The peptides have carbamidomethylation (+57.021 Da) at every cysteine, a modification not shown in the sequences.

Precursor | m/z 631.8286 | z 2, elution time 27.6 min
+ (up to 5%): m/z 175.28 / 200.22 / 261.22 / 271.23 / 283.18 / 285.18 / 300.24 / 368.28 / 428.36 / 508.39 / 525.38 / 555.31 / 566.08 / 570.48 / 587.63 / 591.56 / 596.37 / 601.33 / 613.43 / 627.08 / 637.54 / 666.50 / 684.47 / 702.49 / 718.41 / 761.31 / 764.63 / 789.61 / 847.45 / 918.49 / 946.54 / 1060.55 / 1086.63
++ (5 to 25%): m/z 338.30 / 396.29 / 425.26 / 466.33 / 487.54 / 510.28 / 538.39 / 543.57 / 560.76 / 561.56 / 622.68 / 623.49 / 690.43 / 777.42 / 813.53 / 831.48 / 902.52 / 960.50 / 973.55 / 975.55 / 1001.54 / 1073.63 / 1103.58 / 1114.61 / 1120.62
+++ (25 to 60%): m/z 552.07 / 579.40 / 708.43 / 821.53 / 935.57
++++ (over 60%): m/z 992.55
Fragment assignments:
175.28	y1
271.23	b3
300.24	a4
338.30	y2
425.26	b5-NH3
466.33	y3
538.39	b6-NH3
552.07	y9-H2O++
555.31	b6
560.76	y9++
579.40	y4
596.37	y10++
684.47	b7
690.43	y5-H2O
708.43	y5
821.53	y6
918.49	y7-NH3
935.57	y7
975.55	y8-NH3
992.55	y8
1103.58	y9-NH3
1120.62	y9
Matches:
* AAQGNLELQYR, 99%
Modified residues: none
Molecular formula: C54H87N17O18
Calculated mass: 1261.6415 Da
Bond coverage: 10 of 10
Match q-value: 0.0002
Precursor neutral mass: 1261.643 Da

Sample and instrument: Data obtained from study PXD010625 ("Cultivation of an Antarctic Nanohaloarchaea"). Sample conditions: run type: fraction series; organism: Candidatus Nanohaloarchaeum antarcticus with Halorubrum lacusprofundi (enrichment co-culture); material: cells (whole cell protein extract); extract: SDS-PAGE gel slice, in-gel trypsin digest; fraction: gel slice 52-95 kDa. Cleavage enzyme: trypsin. Data were collected on Orbitrap Fusion Lumos. Fragment tolerance: 0.5 m/z.